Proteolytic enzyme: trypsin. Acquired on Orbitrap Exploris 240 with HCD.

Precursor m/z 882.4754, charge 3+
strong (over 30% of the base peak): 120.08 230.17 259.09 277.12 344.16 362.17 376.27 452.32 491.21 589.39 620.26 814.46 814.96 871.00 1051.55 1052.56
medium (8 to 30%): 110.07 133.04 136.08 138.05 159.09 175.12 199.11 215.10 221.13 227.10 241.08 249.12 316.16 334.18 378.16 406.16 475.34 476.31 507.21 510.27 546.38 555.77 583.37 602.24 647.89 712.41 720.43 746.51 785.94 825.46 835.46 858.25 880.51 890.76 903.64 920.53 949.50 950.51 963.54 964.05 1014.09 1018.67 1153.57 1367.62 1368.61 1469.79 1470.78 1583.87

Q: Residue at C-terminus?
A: The residue is lysine (K).

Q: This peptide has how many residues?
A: Residue count: 19.

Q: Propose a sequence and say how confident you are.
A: {"[Acetyl]-ATFEEVSVLGFEEFDK[TMT6plex]AVK[TMT6plex]": "99%"}

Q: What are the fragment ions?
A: 376.27 is y1, 475.34 is y2, 546.38 is y3, 903.64 is y4, 452.32 is y4^2, 1018.67 is y5, 583.37 is y6^2, 647.89 is y7^2, 712.41 is y8^2, 785.94 is y9^2, 814.46 is y10^2, 871.00 is y11^2, 920.53 is y12^2, 964.05 is y13^2, 215.10 is b2, 362.17 is b3, 491.21 is b4, 620.26 is b5, 344.16 is b3-H2O, 602.24 is b5-H2O, 334.18 is a3, 221.13 is internal-TF-CO, 241.08 is internal-EE-H2O, 249.12 is internal-TF, 259.09 is internal-EE, 277.12 is internal-FE, 378.16 is internal-TFE, 406.16 is internal-FEE, 507.21 is internal-TFEE, 120.08 is imm F, 230.17 is cleaved tag, 814.96 is y10^2 iso1
Likely co-fragmented peptide: [TMT6plex]-VFIMDNC[Carbamidomethyl]EELIPEYLNFIR, charge 3, m/z 882.12; its peaks: 175.12 is y1, 476.31 is b2, 589.39 is b3, 720.43 is b4, 825.46 is y6, 835.46 is b5, 949.50 is b6, 1051.55 is y8, 1367.62 is b9